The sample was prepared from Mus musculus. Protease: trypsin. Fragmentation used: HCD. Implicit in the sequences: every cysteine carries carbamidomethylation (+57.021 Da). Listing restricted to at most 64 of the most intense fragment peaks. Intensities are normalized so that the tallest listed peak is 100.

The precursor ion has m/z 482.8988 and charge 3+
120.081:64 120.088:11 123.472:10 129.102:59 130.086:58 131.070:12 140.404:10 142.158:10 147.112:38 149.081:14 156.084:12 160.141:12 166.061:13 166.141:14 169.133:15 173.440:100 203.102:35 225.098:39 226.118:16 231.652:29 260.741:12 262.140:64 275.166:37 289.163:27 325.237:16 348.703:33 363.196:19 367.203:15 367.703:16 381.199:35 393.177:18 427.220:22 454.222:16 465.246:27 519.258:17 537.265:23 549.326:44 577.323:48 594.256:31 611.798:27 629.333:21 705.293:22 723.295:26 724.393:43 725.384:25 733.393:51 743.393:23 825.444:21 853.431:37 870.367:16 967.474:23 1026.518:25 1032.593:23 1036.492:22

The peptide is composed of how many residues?
12 amino acid residues.

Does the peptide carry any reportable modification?
No, nothing to report.

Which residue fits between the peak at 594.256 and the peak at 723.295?
The step is 129.039; glutamate (E) has residue mass 129.043 and matches it.

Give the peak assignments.
147.112 -> y1 +K; 262.140 -> y2 +D; 393.177 -> y3 +M; 594.256 -> y5 +NS; 723.295 -> y6 +E; 870.367 -> y7 +F; 611.798 -> y10(2+) +RPV; 225.098 -> b2 +SH; 381.199 -> b3 +R; 577.323 -> b5 +PV; 289.163 -> b5(2+); 724.393 -> b6 +F; 853.431 -> b7 +E; 427.220 -> b7(2+); 967.474 -> b8 +N; 129.102 -> y1-H2O; 130.086 -> y1-NH3; 705.293 -> y6-H2O; 1036.492 -> b9-H2O; 549.326 -> a5; 120.081 -> immonium F

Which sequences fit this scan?
SHRPVFENSMDK [firm]

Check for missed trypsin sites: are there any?
No, none.

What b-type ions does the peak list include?
b2, b3, b5, b6, b7 and b8.